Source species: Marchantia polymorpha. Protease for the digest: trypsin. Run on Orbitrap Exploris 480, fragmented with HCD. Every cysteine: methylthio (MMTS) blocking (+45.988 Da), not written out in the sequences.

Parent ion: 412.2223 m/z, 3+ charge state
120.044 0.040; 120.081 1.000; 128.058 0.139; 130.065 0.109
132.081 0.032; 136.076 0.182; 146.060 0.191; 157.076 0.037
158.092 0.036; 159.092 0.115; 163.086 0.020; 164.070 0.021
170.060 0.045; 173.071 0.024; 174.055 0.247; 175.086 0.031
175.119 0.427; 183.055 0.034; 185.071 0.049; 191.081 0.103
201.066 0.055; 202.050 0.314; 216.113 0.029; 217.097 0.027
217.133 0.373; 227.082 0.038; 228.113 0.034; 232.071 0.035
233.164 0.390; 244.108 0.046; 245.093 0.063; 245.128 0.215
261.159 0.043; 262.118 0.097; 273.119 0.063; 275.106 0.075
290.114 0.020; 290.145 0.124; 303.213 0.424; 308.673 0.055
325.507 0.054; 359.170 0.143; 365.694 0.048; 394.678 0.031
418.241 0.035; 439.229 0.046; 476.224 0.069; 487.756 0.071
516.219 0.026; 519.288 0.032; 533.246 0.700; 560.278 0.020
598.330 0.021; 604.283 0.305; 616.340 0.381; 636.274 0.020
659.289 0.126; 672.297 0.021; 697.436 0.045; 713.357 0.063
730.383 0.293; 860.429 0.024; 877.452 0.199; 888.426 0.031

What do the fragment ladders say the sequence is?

At charge 3+, a precursor m/z of 412.2223 gives a neutral mass of 1233.645 Da.

y ladder, starting at 19.018 for water plus a proton, read from the C-terminus:
y1 175.119: +156.101 = R
y2 303.213: +128.094 = K
y3 418.241: +115.028 = D
y4 519.288: +101.047 = T
y5 616.340: +97.052 = P
y6 730.383: +114.043 = N
y7 877.452: +147.069 = F
From the final y ion to the whole peptide (MH+): 357.20 = a gap, left open

That gives (357.20 Da)FNPTDKR; these steps do not settle the rest.

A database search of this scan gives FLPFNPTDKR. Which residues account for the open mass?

- FLP: calculated 357.205, observed 357.20
Total: 1233.651 Da calculated, 1233.645 Da from the precursor.

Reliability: 99%
Assignments: 175.119 [y1 +R] | 303.213 [y2 +K] | 418.241 [y3 +D] | 519.288 [y4 +T] | 616.340 [y5 +P] | 308.673 [y5 2+] | 730.383 [y6 +N] | 365.694 [y6 2+] | 877.452 [y7 +F] | 439.229 [y7 2+] | 487.756 [y8 2+ +P] | 325.507 [y8 3+] | 261.159 [b2 +FL] | 158.092 [y1-NH3] | 598.330 [y5-H2O] | 713.357 [y6-NH3] | 860.429 [y7-NH3] | 233.164 [a2] | 217.133 [int(PF-CO)] | 245.128 [int(PF)] | 262.118 [int(FN)] | 359.170 [int(PFN)] | 672.297 [int(PFNPTD)] | 120.081 [F immonium]